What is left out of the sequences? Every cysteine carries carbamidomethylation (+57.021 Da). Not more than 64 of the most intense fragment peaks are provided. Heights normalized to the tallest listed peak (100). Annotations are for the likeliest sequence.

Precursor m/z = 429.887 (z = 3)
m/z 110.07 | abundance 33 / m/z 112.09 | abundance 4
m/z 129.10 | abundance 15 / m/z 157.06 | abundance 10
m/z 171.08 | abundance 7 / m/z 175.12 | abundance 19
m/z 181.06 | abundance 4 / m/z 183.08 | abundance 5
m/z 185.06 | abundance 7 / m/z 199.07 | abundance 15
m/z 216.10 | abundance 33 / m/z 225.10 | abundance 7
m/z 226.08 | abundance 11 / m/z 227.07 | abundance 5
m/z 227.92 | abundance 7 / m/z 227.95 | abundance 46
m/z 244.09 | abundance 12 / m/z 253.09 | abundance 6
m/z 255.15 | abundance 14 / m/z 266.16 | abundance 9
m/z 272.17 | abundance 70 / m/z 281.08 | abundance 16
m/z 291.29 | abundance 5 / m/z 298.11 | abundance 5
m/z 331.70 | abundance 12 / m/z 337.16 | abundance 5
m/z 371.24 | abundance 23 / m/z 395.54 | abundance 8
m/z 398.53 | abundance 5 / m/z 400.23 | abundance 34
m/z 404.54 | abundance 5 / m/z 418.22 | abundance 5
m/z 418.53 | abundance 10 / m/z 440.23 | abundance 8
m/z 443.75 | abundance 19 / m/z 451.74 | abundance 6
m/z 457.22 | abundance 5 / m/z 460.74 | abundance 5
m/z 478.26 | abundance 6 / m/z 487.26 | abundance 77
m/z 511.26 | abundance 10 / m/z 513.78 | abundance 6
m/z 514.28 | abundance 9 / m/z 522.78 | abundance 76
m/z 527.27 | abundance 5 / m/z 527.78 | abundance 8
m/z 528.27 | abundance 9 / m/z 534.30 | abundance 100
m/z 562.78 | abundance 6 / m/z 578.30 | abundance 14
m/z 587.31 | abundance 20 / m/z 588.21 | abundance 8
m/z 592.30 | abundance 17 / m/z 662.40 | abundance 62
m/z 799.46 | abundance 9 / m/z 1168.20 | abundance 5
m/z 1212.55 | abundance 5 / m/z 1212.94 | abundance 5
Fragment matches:
- 175.12: y1
- 272.17: y2
- 371.24: y3
- 534.30: y4
- 662.40: y5
- 331.70: y5++
- 799.46: y6
- 400.23: y6++
- 443.75: y7++
- 487.26: y8++
- 522.78: y9++
- 587.31: y10++
- 244.09: b2
- 255.15: y2-NH3
- 478.26: y8-H2O++
- 513.78: y9-H2O++
- 514.28: y9-NH3++
- 578.30: y10-H2O++
- 226.08: b2-H2O
- 227.07: b2-NH3
- 298.11: b3-NH3
- 216.10: a2
- 225.10: int. SH
- 266.16: int. HK
- 110.07: imm(H)
- 112.09: imm(R-NH3)
Peptide candidates:
#1 NEASSHKYVPR, 99%
Modified residues: none
Formula: C55H86N18O18
Explained intensity: 71%
Bond coverage: 10 of 10
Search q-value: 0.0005
Protein match: Tubulin beta-3 chain (Tubb3, Q9ERD7)
Protein positions: 52-62
Species: Mus musculus
Observed mass: 1286.639 Da
Termini: one end was not made by the enzyme
Residues whose order the peaks leave open: none

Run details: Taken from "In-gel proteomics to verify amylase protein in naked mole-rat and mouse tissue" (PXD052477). Species in the dataset: Mus musculus and Heterocephalus glaber. The digest was prepared with trypsin. For these measurements the instrument was Orbitrap Exploris 480 and fragmentation was done by HCD.